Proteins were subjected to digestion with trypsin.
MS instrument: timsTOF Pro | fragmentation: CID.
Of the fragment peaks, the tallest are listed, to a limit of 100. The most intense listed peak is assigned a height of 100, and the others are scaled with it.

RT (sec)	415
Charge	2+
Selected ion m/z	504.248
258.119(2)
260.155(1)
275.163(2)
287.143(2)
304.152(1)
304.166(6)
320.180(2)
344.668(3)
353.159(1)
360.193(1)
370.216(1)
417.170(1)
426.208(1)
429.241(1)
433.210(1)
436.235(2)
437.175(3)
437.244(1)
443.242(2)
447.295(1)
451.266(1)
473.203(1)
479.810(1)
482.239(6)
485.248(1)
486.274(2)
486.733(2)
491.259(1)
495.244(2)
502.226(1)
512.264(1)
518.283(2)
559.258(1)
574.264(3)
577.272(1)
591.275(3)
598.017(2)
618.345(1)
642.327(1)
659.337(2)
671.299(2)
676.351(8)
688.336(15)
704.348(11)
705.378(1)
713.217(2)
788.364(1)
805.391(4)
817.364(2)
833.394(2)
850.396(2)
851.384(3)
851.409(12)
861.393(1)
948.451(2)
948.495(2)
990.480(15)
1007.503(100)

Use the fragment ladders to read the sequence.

For the precursor at m/z 504.248 in charge state 2+, the neutral mass is 1006.481 Da.

y series, reading in from the C-terminus, initial value water plus a proton (19.018):
y2 304.166: +285.148 = possibly E + R, or V + W
y3 433.210: +129.044 = E
y5 591.275: +158.065 = possibly A + S, or G + T
y6 688.336: +97.061 = P
y7 851.384: +163.048 = Y
Final y -> MH+: 156.10 = R

We read the b series from the N-terminus, starting from a proton (1.007):
b2 320.180: +319.173 = possibly R + Y
b4 518.283: +198.103 = possibly P + T
b ion 704.348: +186.065 = possibly W, or A + D, or E + G
b ion 833.394: +129.046 = E
Between the last b ion and the whole peptide (MH+ - H2O): 156.08 = R

The complement of y 591.275 lies 101.06 from b 518.283: T
The complement of y 433.210 lies 57.00 from b 518.283: G

matched_peptide = RYPTGEER; calculated_mass = 1006.483 Da.

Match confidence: 99%
Matched peaks:
304.166  y2
433.210  y3
591.275  y5
688.336  y6
344.668  y6^2+
851.384  y7
426.208  y7^2+
320.180  b2
518.283  b4
704.348  b6
833.394  b7
287.143  y2-NH3
473.203  y4-NH3
574.264  y5-NH3
671.299  y6-NH3
676.351  a6
805.391  a7
495.244  prec-H2O^2+
1007.503  prec